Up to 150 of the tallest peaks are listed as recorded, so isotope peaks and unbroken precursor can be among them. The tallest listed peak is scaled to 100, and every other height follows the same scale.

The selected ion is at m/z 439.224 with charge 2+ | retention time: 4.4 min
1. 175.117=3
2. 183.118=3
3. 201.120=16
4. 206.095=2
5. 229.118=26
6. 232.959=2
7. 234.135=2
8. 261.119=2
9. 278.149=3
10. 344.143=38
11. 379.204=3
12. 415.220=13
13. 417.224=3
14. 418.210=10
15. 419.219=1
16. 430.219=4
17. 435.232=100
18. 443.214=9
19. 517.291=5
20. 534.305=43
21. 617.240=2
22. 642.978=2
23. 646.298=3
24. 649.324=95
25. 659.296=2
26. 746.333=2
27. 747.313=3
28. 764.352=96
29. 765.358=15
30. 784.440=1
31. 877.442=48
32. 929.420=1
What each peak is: 175.117 y1 +R | 435.232 y3 +PY | 534.305 y4 +V | 649.324 y5 +D | 764.352 y6 +D | 229.118 b2 +ID | 344.143 b3 +D | 443.214 b4 +V | 417.224 y3-H2O | 418.210 y3-NH3 | 746.333 y6-H2O | 747.313 y6-NH3 | 201.120 a2 | 430.219 precursor-H2O++ | 877.442 precursor | 765.358 y6 iso1
Possible peptides:
#1 IDDVPYR (prob. 0.99)
Modified residues: none
Chemical formula: C39H60N10O13
Intensity explained: 91%
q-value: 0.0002
From protein: Glycogen debranching enzyme (agla, A0A8C4DB78)
Species: Dicentrarchus labrax
Precursor neutral mass: 876.433 Da

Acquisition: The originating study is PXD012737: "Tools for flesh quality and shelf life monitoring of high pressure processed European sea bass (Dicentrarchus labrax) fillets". Biological source: Dicentrarchus labrax. Conditions of this sample: run type: pooled QC. The digest was prepared with trypsin. Note that the instrument was TripleTOF 5600.